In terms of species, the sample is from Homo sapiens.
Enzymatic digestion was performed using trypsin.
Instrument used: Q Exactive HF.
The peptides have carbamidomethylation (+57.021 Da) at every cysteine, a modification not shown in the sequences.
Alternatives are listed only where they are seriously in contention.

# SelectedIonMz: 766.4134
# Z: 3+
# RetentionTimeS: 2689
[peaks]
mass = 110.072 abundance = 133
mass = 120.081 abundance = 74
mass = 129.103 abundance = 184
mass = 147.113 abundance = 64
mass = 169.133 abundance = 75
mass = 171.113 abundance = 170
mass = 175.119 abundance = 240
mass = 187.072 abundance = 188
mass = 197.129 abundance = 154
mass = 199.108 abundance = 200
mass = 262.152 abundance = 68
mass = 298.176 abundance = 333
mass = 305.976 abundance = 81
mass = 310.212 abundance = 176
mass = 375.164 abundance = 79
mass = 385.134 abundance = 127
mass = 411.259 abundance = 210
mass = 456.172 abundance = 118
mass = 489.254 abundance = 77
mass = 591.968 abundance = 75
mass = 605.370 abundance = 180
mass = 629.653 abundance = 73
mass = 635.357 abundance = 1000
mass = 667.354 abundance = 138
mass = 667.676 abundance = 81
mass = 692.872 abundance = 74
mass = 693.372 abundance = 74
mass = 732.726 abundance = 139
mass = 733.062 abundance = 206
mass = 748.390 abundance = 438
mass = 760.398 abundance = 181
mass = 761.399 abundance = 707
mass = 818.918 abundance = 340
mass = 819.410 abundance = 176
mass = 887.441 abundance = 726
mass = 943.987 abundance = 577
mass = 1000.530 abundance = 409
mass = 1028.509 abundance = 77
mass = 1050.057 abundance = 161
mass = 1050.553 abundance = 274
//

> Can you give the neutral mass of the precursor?
Take the m/z, subtract 1.00728, multiply what remains by 3, and you get 2296.218 Da.

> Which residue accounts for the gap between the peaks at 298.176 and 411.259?
The distance between the peaks is 113.083, which fits the residue mass of leucine or isoleucine (L/I), 113.084.

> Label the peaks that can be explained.
110.07 [Imm-H]; 120.08 [Imm-F]; 169.13 [internal-PV-CO]; 171.11 [a(2)]; 175.12 [y(1)]; 197.13 [internal-PV]; 199.11 [b(2)]; 298.18 [b(3)]; 310.21 [internal-PVL]; 411.26 [b(4)]; 605.37 [y(5)]; 635.36 [y(10)^2]; 667.35 [y(16)^3]; 692.87 [y(11)^2]; 693.37 [y(11)^2+i]; 732.73 [y(18)^3]; 733.06 [y(18)^3+i]; 760.40 [parent-H2O^3]; 761.40 [y(12)^2]; 818.92 [y(13)^2]; 887.44 [y(14)^2]; 943.99 [y(15)^2]; 1000.53 [y(16)^2]; 1028.51 [b(9)]; 1050.06 [y(17)^2]; 1050.55 [y(17)^2+i]

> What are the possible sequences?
{"TPVLLHDHDERLHEAVFLR": "firm"}